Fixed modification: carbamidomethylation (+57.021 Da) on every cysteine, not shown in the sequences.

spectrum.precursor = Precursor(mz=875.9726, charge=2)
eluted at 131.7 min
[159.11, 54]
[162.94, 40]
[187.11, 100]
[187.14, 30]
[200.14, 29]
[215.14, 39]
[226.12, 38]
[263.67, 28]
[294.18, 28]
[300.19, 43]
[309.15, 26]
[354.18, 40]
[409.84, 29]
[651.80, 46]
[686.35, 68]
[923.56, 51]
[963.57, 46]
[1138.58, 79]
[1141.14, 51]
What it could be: {"SVLAELPQQVTQYFK": "90%"}
PTMs: none | Calculated mass: 1749.9301 Da | Precursor error: +0.3 ppm | Bonds covered: 5 of 14 | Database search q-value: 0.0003
Peak identities:
y2 294.18
y5 686.35
y9 1138.58
b2 187.11
b3 300.19
a2 159.11
internal PQ 226.12
internal PQQ 354.18

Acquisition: Protein cleavage by trypsin. Measurements were performed with Q Exactive as the instrument.